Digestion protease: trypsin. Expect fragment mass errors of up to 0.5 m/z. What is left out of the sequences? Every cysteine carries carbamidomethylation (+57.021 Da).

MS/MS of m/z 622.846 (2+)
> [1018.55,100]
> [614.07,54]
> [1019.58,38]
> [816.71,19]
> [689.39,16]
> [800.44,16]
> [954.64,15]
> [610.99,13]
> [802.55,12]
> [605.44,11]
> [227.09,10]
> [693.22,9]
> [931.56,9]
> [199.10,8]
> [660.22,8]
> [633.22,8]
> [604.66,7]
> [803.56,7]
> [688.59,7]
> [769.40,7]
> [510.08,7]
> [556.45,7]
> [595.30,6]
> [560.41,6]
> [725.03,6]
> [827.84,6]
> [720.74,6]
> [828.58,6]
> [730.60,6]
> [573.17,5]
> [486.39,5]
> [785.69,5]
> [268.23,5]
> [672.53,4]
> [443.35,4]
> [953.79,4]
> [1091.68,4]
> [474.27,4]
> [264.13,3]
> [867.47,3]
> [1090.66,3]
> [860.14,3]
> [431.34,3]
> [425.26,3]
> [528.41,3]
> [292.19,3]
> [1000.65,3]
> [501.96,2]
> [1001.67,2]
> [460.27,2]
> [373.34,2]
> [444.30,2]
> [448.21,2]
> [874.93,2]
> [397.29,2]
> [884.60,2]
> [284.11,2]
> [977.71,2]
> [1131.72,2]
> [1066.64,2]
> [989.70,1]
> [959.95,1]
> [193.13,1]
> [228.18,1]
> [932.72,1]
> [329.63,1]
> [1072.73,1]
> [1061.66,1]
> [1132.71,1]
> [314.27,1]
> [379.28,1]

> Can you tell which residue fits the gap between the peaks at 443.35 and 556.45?
The observed gap, 113.10, agrees with the residue mass of leucine or isoleucine (L/I), 113.08.

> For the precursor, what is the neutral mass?
Neutral mass: 1243.677 Da; formula: (m/z − 1.00728) × 2.

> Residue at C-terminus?
The residue is lysine (K).

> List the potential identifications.
LISELEEYIK(+8)
How sure: confident
Next best: none in contention

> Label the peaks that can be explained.
y_2+ at 268.23 | y_3+ at 431.34 | y_4+ at 560.41 | y_5+ at 689.39 | y_6+ at 802.55 | y_7+ at 931.56 | y_8+ at 1018.55 | b_2+ at 227.09 | b_3+ at 314.27 | b_4+ at 443.35 | b_5+ at 556.45 | b_9+ at 1090.66 | y_8-H2O+ at 1000.65 | b_4-H2O+ at 425.26 | a_2+ at 199.10 | a_5+ at 528.41 | prec-H2O++ at 614.07 | y_6+ isotope at 803.56 | y_7+ isotope at 932.72 | y_8+ isotope at 1019.58

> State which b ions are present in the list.
b2, b3, b4, b5 and b9.

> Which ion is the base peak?
The signal at m/z 1018.55 is annotated y_8+: the last 8 residues (SELEEYIK), charge 1+.

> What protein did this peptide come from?
HTH-type transcriptional regulator SarR (sarR, Q7A2M3), residues 105 to 114.